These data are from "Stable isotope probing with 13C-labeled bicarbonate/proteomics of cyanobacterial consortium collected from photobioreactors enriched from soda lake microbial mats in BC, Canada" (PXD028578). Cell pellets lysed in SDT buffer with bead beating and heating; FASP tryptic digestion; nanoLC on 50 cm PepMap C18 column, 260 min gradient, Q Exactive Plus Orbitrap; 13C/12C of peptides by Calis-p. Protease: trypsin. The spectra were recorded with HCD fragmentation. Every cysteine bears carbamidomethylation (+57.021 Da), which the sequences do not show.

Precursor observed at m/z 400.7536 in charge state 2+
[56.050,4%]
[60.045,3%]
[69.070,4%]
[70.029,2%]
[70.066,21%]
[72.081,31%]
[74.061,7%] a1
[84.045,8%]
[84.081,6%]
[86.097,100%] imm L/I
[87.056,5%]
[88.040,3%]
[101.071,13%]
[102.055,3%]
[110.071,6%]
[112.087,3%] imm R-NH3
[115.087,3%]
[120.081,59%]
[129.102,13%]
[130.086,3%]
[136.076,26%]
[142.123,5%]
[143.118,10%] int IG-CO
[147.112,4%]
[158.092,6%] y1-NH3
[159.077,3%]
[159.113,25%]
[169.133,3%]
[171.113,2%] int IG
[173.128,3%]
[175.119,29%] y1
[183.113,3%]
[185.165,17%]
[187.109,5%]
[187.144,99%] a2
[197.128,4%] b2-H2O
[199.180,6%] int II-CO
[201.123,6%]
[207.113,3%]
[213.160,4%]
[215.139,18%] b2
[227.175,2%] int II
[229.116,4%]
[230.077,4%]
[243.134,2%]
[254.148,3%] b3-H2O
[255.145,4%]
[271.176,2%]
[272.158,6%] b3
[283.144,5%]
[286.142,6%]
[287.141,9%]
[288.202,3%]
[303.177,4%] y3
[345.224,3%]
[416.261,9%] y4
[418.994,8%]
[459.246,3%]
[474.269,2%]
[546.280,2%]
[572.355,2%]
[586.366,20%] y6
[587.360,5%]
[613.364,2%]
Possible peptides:
* TIGIIGAR	high, 95%
Modified residues: none | Monoisotopic mass: 799.4916 Da | Precursor error: +1.3 ppm | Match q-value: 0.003 | Observed mass: 799.493 Da